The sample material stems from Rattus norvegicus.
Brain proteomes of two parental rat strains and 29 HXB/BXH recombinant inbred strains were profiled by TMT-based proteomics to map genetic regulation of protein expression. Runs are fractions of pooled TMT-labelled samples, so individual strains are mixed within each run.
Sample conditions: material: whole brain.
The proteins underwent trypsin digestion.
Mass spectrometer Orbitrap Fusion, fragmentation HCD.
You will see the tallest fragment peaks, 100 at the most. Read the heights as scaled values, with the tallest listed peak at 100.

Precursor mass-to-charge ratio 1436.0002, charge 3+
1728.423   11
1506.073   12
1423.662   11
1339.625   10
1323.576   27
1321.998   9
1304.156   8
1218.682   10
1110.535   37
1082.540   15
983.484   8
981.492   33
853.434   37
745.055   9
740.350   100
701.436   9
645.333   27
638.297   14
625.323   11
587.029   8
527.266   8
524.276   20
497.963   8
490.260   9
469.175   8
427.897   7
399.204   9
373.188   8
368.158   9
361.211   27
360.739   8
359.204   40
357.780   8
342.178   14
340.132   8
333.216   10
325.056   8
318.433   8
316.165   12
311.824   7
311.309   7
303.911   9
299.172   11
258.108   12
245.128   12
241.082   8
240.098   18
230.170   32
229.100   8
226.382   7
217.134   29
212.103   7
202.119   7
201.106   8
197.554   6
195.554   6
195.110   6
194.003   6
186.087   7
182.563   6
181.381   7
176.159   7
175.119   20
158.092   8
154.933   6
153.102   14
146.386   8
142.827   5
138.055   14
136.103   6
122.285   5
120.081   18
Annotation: {"740.350": "b4", "359.204": "y3", "1110.535": "b7", "853.434": "b5", "981.492": "b6", "230.170": "cleaved tag", "217.134": "PF-28 internal", "361.211": "b1", "645.333": "y6", "1323.576": "y14", "175.119": "y1", "524.276": "b2", "240.098": "QE-18 internal", "120.081": "imm. F", "1082.540": "a7", "342.178": "y3-17", "258.108": "QE internal", "316.165": "PFA internal", "245.128": "PF internal", "625.323": "b3", "299.172": "LNA internal", "333.216": "a1", "158.092": "y1-17", "229.100": "PM internal", "201.106": "PM-28 internal", "527.266": "PMLNA internal", "212.103": "NP internal", "186.087": "NA internal"}
Proposed sequence: [TMT6plex]-MYTDIQEPMLNAAQEQFGGNPFATVGSSSSSGEGTQPSR
Posterior probability: 90%
Chemical formula: C179[13C]4H282N49[15N]O66S2
Share of listed intensity explained: 62%
Bond coverage: 11 of 38
From protein: Ubiquilin 2 (Ubqln2, D4AA63)
Protein positions: 283-321
Organism: Rattus norvegicus
Stretches of unproven order: P8-V25, G26-E33, G34-Q36, P37-S38